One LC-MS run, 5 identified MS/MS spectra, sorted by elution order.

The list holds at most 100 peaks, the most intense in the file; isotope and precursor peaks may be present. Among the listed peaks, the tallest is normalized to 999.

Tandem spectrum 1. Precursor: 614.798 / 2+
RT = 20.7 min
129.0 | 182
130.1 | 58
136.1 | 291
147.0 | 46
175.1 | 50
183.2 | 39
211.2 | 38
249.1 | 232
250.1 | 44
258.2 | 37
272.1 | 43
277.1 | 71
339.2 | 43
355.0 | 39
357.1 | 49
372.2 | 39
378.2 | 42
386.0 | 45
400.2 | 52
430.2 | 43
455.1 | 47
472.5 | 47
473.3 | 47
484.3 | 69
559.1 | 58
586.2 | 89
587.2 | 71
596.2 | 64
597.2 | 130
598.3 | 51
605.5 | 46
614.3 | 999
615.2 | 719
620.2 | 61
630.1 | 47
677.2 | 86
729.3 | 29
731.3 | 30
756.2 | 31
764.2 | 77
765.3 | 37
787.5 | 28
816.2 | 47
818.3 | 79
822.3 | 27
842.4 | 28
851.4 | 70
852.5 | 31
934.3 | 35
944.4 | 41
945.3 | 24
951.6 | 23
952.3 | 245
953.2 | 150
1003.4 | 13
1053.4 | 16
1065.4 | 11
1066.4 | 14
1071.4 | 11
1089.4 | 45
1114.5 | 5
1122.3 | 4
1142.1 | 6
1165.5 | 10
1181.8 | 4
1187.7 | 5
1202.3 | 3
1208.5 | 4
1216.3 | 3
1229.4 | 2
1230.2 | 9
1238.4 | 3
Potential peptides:
1. YLTSSGPSGTMK	very strong, 99%
Share of listed intensity explained: 26%
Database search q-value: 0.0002
Explained peaks: 129.0 [y1-18], 147.0 [y1], 249.1 [a2], 277.1 [b2], 339.2 [y7^2+], 378.2 [b3], 620.2 [y6], 677.2 [y7], 764.2 [y8], 822.3 [a9], 851.4 [y9], 852.5 [y9 isotope], 952.3 [y10], 953.2 [y10 isotope], 1065.4 [y11]

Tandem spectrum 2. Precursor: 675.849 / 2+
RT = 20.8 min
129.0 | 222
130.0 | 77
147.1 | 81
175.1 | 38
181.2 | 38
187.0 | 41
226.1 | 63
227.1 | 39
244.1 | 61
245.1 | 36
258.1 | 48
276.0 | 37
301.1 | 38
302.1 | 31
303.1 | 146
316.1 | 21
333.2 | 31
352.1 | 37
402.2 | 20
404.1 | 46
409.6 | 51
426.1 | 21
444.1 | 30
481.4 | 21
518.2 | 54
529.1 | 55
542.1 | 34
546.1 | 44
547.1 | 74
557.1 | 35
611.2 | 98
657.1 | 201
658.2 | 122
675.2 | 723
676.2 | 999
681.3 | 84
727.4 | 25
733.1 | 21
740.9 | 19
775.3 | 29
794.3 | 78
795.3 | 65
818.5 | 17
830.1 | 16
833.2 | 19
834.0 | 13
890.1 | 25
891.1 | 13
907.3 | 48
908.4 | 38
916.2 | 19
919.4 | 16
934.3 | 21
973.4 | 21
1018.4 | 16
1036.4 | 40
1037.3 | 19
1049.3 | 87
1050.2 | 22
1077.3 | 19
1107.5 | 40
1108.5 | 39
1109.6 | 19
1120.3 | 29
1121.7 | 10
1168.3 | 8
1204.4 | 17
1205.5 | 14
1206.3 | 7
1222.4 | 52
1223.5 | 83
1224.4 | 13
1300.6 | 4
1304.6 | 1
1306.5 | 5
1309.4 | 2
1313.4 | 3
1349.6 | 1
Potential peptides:
1. KDAEILYNAGEK	very strong, 99%
Share of listed intensity explained: 23%
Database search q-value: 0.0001
Explained peaks: 129.0 [y1-18], 147.1 [y1], 226.1 [b2-18], 244.1 [b2], 258.1 [y2-18], 276.0 [y2], 316.1 [y3-17], 333.2 [y3], 404.1 [y4], 426.1 [b4-18], 444.1 [b4], 518.2 [y5], 557.1 [b5], 681.3 [y6], 794.3 [y7], 907.3 [y8], 919.4 [a8], 1036.4 [y9], 1037.3 [y9 isotope], 1107.5 [y10], 1222.4 [y11]

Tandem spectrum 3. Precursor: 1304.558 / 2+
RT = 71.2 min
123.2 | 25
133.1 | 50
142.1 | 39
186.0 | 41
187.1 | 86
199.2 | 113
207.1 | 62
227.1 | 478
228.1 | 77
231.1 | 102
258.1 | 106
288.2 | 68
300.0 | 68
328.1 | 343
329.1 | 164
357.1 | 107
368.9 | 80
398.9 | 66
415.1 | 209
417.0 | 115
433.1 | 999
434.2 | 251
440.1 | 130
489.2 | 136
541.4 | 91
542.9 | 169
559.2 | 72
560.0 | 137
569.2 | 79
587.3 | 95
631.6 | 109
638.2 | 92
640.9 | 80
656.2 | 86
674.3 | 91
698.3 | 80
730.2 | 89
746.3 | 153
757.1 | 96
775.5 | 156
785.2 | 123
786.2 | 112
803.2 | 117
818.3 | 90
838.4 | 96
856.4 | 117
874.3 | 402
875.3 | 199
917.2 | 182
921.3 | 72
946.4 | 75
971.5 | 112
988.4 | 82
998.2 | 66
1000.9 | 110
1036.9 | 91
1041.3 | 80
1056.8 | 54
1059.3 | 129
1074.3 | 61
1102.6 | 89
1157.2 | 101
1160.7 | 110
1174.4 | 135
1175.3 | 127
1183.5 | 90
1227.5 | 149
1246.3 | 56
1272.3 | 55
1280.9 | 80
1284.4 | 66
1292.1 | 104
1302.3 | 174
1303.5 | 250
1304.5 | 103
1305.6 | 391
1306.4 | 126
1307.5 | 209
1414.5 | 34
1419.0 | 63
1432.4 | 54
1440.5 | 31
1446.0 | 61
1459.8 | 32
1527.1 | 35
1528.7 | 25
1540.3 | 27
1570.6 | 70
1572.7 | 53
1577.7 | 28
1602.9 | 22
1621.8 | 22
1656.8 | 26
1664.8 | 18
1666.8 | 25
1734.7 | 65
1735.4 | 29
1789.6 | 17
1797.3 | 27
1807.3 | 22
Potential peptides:
1. AADVTESEAPDSEPVYEAADQPETS	strong, 90%
Share of listed intensity explained: 34%
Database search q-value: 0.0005
Species: Xenopus laevis
Explained peaks: 207.1 [y2], 258.1 [b3], 357.1 [b4], 415.1 [y4-18], 433.1 [y4], 434.2 [y4 isotope], 440.1 [b5-18], 559.2 [a6], 569.2 [b6-18], 587.3 [b6], 656.2 [b7-18], 674.3 [b7], 730.2 [y7-17], 785.2 [b8-18], 803.2 [b8], 818.3 [y8], 856.4 [b9-18], 874.3 [b9], 875.3 [b9 isotope], 971.5 [b10], 1284.4 [b13-18], 1302.3 [b13], 1734.7 [y16]

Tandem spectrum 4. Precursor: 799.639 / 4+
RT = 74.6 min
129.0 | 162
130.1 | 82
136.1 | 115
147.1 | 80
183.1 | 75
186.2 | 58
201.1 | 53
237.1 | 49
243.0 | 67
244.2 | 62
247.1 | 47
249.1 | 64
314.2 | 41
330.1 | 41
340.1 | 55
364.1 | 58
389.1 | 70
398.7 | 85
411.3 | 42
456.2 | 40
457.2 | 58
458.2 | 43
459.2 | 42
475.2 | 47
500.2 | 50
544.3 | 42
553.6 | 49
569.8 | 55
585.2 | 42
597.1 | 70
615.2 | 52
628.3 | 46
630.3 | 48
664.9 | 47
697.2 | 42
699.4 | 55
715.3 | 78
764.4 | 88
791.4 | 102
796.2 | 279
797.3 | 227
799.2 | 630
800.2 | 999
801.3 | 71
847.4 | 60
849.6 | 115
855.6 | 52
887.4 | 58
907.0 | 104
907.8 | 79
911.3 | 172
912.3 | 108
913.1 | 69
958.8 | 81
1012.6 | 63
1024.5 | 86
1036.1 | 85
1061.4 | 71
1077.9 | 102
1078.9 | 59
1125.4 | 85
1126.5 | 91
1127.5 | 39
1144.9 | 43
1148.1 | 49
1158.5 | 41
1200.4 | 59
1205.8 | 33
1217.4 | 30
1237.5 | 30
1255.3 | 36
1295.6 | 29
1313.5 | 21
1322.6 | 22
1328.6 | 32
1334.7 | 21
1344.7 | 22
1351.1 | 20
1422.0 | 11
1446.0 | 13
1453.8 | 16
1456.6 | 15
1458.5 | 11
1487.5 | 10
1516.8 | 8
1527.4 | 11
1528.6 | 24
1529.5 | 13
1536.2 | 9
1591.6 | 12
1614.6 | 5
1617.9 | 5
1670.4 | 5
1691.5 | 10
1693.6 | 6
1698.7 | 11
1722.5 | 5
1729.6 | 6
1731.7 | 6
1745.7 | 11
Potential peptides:
1. NKEQNEKLLTEEAAVDEETLDPNQYFK	very strong, 99%
Share of listed intensity explained: 32%
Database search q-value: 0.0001
Species: Xenopus laevis
Explained peaks: 129.0 [y1-18], 136.1 [imm Y], 147.1 [y1], 243.0 [b2], 398.7 [y6^2+], 456.2 [y7^2+], 457.2 [y3], 500.2 [b4], 585.2 [y4], 597.1 [b5-17], 699.4 [y5], 715.3 [a6], 764.4 [b13^2+], 796.2 [y6], 849.6 [b15^2+], 907.0 [b16^2+], 911.3 [y7], 912.3 [y7 isotope], 1024.5 [y8], 1036.1 [b18^2+], 1077.9 [b19-17^2+ or b19-18^2+], 1125.4 [y9], 1200.4 [b21^2+], 1237.5 [y10-17], 1456.6 [b12], 1527.4 [b13]

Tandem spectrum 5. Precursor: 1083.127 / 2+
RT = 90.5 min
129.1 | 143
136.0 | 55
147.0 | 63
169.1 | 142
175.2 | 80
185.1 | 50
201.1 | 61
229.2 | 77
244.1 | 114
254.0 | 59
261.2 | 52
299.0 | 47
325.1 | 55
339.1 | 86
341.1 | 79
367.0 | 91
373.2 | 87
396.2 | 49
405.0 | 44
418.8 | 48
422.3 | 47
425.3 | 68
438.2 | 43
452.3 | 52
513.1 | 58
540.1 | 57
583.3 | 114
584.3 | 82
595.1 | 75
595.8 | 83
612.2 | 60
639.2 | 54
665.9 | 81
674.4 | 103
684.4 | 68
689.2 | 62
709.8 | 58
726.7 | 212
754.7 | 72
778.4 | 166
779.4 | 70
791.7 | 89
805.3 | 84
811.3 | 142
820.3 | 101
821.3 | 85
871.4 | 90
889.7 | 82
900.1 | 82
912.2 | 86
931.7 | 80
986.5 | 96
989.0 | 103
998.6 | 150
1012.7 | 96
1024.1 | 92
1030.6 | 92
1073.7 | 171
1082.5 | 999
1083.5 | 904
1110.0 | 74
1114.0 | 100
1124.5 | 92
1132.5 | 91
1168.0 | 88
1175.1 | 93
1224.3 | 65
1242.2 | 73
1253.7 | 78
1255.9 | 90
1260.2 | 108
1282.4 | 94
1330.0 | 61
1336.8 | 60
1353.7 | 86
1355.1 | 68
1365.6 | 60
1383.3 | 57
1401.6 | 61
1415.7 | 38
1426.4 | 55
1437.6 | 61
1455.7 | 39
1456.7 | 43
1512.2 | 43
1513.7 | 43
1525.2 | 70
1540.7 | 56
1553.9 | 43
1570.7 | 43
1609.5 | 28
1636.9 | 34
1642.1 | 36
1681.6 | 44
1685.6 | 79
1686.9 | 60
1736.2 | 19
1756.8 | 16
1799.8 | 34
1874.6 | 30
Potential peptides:
1. IGPVLDDTTLQSDVKPILLK	very strong, 99%
Share of listed intensity explained: 16%
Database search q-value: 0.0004
Explained peaks: 147.0 [y1], 367.0 [b4], 373.2 [y3], 452.3 [a5], 583.3 [y5], 595.1 [b6], 811.3 [b8], 900.1 [y16^2+], 912.2 [b9], 1012.7 [y9], 1073.7 [prec-18^2+], 1253.7 [y11], 1336.8 [y12-18], 1455.7 [y13], 1456.7 [y13 isotope], 1553.9 [y14-17], 1570.7 [y14], 1685.6 [y15]

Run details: Source organism: Xenopus laevis. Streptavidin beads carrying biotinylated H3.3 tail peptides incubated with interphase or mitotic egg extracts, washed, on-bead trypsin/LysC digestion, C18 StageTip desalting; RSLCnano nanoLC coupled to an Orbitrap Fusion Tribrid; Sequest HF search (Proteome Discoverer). Conditions of this sample: material: egg extract; extract: biotinylated H3.3 N-terminal tail peptide pull-down, streptavidin beads. Proteins were subjected to digestion with trypsin. Precursors were fragmented using HCD. Fragment m/z values are accurate only to about 0.5.